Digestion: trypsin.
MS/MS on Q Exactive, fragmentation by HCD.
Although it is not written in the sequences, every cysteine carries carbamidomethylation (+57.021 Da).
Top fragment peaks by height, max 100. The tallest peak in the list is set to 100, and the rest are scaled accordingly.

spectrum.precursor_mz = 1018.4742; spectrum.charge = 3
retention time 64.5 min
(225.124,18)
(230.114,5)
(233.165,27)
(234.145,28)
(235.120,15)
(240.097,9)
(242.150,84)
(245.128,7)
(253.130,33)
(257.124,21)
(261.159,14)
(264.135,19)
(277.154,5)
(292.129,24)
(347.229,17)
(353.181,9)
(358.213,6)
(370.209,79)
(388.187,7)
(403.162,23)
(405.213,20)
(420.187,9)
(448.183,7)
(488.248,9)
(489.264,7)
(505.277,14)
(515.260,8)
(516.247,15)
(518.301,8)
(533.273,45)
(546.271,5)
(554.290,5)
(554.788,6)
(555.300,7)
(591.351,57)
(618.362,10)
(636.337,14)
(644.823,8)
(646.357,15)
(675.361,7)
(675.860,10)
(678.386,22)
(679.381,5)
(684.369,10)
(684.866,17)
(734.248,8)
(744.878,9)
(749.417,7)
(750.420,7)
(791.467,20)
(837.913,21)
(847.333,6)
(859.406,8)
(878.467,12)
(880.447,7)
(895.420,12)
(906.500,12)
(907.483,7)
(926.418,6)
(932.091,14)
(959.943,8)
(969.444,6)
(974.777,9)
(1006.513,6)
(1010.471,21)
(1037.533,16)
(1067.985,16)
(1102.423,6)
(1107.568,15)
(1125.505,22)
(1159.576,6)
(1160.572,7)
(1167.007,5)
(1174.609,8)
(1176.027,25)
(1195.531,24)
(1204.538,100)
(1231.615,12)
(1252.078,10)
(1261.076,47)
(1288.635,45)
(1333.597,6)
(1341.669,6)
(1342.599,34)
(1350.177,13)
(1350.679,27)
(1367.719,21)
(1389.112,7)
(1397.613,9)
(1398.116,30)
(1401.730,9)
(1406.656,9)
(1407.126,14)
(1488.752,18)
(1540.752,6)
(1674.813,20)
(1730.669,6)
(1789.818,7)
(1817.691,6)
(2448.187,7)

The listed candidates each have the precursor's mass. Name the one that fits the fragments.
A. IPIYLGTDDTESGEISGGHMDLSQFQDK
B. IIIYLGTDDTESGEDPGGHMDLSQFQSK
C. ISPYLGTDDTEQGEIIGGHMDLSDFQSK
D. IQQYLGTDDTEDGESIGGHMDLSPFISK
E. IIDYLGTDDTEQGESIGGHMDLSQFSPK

D, namely IQQYLGTDDTEDGESIGGHMDLSPFISK.

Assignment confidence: 99%
Assigned peaks:
b2-NH3: 225.124
int. FI-CO: 233.165
y2: 234.145
b2: 242.150
int. PF: 245.128
int. QQ: 257.124
int. FI: 261.159
int. QY-CO: 264.135
int. YL: 277.154
int. QY: 292.129
y3: 347.229
b3-NH3: 353.181
int. PFI: 358.213
b3: 370.209
int. QYL: 405.213
int. QQY: 420.187
a4: 505.277
b4-H2O: 515.260
b4-NH3: 516.247
b4: 533.273
y5: 591.351
a5: 618.362
y12++: 644.823
b5: 646.357
y6: 678.386
y14++: 744.878
y7: 791.467
y16++: 837.913
y17++: 895.420
y8: 906.500
y18++: 959.943
y19++: 1010.471
y9: 1037.533
y20++: 1067.985
y21++: 1125.505
y22-H2O++: 1167.007
y22++: 1176.027
y23-H2O++: 1195.531
y23++: 1204.538
y11: 1231.615
y24-H2O++: 1252.078
y24++: 1261.076
y12: 1288.635
y25-H2O++: 1333.597
y25++: 1342.599
y26-NH3++: 1398.116
y13: 1401.730
y14: 1488.752
y16: 1674.813